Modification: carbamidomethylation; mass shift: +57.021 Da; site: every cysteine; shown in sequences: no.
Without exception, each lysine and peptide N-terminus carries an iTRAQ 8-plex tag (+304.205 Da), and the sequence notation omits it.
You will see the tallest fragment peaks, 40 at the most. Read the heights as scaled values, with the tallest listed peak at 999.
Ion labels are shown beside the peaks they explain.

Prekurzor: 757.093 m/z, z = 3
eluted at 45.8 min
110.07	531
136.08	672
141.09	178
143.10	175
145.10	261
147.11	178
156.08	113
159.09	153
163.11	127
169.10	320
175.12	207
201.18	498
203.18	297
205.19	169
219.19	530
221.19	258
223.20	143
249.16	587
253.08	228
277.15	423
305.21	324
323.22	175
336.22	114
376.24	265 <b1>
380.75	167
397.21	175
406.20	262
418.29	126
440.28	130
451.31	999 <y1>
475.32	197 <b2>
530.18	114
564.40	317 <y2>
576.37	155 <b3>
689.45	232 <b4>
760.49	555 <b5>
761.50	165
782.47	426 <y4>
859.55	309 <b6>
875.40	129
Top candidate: AVTLAVGDGANDVSMIK
ID confidence: secure
Other candidates: none close
Elemental formula: C84[13C]14H169N25[15N]2O31S; Calculated monoisotopic mass: 2268.2609 Da; Share of listed intensity explained: 30%; Bonds covered: 9 of 16; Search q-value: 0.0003; From protein: Phospholipid-transporting ATPase (C7M84_004527, A0A3R7T1R5); Measured neutral mass: 2268.257 Da; Order taken from the database: G7-V13, S14-M15

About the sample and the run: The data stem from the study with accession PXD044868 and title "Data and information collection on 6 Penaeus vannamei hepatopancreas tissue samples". Sample organism: Penaeus vannamei. Experimental condition: material: hepatopancreas; treatment: white spot syndrome virus infection; time: 12 h post infection. Proteins were digested with trypsin. The spectra were recorded on Q Exactive HF.